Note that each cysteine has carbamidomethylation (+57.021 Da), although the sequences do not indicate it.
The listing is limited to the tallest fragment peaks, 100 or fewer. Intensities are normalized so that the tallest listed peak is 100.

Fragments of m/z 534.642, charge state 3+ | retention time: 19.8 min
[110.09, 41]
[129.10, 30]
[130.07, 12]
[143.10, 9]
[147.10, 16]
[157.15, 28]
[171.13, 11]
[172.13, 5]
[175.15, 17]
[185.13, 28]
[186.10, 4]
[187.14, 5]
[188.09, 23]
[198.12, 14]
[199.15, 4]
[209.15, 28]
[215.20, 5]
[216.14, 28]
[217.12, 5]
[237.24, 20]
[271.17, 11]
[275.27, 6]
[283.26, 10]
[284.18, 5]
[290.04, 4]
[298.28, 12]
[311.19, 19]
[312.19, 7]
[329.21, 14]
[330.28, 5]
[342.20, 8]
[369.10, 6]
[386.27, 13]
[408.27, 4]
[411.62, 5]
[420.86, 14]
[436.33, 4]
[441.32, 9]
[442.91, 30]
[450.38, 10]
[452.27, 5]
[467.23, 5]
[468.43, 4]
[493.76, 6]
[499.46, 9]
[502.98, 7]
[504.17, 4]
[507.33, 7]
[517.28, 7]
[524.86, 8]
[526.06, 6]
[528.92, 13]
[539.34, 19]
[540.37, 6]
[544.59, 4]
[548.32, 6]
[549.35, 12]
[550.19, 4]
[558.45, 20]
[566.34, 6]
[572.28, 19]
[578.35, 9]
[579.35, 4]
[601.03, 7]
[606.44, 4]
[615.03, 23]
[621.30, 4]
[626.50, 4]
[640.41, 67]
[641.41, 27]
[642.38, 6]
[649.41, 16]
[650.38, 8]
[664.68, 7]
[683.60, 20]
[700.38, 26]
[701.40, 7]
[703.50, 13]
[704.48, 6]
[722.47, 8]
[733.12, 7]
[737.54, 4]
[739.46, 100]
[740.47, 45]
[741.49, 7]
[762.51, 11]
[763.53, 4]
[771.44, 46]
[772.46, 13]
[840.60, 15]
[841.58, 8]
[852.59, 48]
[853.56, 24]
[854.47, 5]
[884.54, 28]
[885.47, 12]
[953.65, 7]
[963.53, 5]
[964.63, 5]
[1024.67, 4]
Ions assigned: 110.09 -> imm H, 129.10 -> y1-H2O+, 147.10 -> y1+, 209.15 -> a2+, 237.24 -> b2+, 275.27 -> y2+, 408.27 -> b4+, 420.86 -> y7++, 441.32 -> b9-H2O++, 450.38 -> b9++, 493.76 -> b10++, 507.33 -> b5+, 528.92 -> precursor-H2O+++, 548.32 -> y10++, 549.35 -> b11-H2O++, 558.45 -> b11++, 578.35 -> b6+, 579.35 -> b6+ 13C, 615.03 -> b12++, 626.50 -> y12++, 649.41 -> b7+, 650.38 -> b7+ 13C, 683.60 -> y13++, 703.50 -> y6+, 704.48 -> y6+ 13C, 733.12 -> y14++, 762.51 -> b8+, 763.53 -> b8+ 13C, 840.60 -> y7+, 841.58 -> y7+ 13C, 953.65 -> y8+, 1024.67 -> y9+
Match: HVNGVAAIHSELVKK
How sure: 99%
Formula: C71H120N22O20; Share of listed intensity explained: 29%; Backbone bonds with an ion: 14 of 14; Organism: Toxoplasma gondii; Precursor neutral mass: 1600.904 Da

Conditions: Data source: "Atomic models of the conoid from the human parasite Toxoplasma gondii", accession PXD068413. The sample was prepared from Toxoplasma gondii. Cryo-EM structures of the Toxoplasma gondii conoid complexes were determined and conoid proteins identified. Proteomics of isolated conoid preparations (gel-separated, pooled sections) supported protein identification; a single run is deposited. Proteolysis: trypsin. Spectrometer: Orbitrap Eclipse. Low-resolution MS/MS; allow 0.5 m/z on fragment masses.